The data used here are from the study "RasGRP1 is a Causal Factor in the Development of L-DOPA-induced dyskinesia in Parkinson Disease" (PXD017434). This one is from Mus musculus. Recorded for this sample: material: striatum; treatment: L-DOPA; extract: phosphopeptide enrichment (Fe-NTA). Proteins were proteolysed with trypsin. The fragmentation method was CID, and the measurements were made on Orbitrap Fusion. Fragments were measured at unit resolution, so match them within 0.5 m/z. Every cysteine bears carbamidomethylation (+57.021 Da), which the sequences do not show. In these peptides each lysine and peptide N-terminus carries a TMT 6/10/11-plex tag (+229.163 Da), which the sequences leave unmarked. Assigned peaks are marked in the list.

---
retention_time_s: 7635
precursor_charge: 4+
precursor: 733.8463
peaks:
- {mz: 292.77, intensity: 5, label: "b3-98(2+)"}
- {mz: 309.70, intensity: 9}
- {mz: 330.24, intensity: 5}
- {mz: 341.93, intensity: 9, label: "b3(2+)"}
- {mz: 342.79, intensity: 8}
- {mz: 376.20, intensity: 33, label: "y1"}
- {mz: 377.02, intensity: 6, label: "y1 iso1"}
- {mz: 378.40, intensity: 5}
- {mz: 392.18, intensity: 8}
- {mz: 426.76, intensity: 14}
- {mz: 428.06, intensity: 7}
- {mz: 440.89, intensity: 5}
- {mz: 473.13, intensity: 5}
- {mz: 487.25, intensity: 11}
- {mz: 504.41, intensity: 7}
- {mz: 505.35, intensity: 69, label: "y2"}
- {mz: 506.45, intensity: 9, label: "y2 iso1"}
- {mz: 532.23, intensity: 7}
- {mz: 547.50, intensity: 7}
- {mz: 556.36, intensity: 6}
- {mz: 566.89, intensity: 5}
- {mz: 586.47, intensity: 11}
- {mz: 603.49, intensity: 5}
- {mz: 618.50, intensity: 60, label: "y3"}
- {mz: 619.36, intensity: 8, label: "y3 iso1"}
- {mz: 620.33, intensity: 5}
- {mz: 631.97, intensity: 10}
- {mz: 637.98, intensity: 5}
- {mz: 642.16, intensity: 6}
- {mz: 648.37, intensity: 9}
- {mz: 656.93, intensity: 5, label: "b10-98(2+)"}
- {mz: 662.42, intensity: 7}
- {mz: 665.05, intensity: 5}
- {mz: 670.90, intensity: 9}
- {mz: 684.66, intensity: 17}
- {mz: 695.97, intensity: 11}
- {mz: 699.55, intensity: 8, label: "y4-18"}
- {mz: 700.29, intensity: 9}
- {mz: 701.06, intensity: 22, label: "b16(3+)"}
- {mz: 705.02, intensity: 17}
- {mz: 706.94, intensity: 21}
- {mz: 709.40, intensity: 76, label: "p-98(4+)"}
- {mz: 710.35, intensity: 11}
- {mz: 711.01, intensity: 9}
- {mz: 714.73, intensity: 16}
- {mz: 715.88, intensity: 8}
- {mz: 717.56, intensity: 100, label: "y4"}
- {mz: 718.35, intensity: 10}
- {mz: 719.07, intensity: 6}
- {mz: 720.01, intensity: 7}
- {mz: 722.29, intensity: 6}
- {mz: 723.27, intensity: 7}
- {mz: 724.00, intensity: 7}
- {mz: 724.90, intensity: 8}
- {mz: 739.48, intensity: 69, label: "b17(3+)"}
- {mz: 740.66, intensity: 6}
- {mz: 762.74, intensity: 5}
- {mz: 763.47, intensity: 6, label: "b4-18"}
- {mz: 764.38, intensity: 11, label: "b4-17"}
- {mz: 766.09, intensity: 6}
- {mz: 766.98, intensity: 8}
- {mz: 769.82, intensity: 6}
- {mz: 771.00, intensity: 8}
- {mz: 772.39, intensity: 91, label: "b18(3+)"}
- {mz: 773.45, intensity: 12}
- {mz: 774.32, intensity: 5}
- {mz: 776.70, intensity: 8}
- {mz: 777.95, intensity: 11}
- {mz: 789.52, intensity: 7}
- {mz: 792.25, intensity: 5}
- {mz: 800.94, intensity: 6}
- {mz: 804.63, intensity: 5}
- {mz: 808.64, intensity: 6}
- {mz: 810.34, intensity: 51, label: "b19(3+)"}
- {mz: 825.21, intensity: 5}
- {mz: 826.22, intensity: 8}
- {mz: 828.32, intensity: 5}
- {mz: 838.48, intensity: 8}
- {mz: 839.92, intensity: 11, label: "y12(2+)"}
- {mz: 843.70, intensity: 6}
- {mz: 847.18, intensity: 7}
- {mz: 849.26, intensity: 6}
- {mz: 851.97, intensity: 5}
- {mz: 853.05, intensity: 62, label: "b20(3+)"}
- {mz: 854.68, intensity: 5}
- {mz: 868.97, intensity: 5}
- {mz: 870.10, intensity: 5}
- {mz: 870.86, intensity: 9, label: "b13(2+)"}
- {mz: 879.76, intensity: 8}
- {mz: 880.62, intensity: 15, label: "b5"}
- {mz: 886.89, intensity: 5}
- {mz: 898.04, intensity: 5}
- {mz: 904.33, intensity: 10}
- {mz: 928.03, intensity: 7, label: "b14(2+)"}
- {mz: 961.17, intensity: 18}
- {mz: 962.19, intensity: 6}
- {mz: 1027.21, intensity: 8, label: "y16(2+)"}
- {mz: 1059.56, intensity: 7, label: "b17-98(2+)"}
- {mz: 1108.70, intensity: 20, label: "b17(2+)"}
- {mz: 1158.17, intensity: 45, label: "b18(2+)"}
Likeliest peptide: RES(ph)VVSGDDRAEEDMDDVLEK - likely, 80%; or RESVVS(ph)GDDRAEEDMDDVLEK - long shot, 15%
Protein: Microtubule-associated protein 1B (Map1b, P14873)